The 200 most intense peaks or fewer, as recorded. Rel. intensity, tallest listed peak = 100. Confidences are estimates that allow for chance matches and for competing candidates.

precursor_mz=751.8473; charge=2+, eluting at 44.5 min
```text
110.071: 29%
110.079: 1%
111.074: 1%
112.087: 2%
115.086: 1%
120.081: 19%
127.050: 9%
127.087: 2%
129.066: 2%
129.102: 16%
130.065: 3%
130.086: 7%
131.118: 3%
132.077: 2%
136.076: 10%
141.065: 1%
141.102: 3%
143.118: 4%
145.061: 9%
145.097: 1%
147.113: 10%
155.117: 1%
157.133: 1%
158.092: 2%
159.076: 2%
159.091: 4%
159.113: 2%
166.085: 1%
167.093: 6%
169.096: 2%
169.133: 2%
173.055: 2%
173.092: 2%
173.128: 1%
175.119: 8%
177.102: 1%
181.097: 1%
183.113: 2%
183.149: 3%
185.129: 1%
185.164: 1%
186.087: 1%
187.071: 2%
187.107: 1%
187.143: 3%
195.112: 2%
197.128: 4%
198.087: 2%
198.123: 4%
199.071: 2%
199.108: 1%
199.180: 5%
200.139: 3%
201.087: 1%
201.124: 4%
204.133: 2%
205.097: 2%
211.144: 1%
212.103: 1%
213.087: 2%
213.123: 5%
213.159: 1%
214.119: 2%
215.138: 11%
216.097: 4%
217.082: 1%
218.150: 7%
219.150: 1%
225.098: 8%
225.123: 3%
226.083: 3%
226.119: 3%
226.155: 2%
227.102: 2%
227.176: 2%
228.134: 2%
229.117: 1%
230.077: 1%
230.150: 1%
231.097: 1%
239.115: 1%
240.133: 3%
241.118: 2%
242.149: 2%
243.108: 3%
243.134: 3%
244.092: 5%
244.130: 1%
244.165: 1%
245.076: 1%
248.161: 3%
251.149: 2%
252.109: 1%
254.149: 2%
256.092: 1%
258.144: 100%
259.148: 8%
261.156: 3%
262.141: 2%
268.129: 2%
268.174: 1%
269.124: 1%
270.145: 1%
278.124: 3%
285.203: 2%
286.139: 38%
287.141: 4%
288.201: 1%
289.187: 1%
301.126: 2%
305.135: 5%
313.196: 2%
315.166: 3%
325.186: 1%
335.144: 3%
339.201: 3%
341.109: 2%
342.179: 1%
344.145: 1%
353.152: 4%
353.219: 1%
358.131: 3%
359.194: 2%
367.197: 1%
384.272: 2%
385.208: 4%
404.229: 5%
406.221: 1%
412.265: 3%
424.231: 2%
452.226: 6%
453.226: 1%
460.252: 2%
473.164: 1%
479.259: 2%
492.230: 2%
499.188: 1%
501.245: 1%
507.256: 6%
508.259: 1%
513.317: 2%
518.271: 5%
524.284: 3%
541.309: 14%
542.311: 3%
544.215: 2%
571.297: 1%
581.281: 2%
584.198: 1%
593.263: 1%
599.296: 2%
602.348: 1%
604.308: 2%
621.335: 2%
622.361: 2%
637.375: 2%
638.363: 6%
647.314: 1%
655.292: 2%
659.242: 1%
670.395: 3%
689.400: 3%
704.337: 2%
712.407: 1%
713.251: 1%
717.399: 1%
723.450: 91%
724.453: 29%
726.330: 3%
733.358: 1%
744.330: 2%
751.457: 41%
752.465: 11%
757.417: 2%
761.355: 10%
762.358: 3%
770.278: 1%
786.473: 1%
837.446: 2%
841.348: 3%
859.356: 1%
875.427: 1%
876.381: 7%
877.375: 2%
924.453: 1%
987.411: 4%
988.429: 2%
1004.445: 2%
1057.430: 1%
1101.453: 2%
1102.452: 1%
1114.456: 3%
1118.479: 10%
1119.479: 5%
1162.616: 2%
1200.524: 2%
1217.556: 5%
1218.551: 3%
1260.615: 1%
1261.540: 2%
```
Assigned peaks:
y1 +K	147.11
y2 +A	218.15
y3 +W	404.23
y4 +N	518.27
y5 +E	647.31
y6 +G	704.34
y7 +G	761.36
y8 +D	876.38
y9 +Q	1004.45
y10 +N	1118.48
y11 +V	1217.56
b1 +(cam)-D	173.06
b2 +L	286.14
b3 +V	385.21
y1-H2O	129.10
y1-NH3	130.09
y2-H2O	200.14
y2-NH3	201.12
y4-NH3	501.25
y7-NH3	744.33
y8-NH3	859.36
y9-NH3	987.41
y10-NH3	1101.45
y11-NH3	1200.52
b2-H2O	268.13
b3-H2O	367.20
a1	145.06
a2	258.14
int(GGE-H2O)	226.08
int(DGG)	230.08
int(GGE)	244.09
int(VNQ)	342.18
imm W	159.09
a2 isotope	259.15
b2 isotope	287.14
y7 isotope	762.36
y10-NH3 isotope	1102.45
y10 isotope	1119.48
y11 isotope	1218.55
Top hit: (cam)-DLVNQDGGENWAK - 85%
Modified residues: carbamidomethylation on the N-terminus
Formula: C63H95N19O24
Precursor mass error: +0.2 ppm
Backbone bonds with an ion: 12 of 12
Protein's organism: Escherichia coli
Observed mass: 1501.680 Da
Order not fixed by the main ion series: none

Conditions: The analysed material came from Escherichia coli. Enzyme used for proteolysis: trypsin. Setup: Q Exactive, HCD.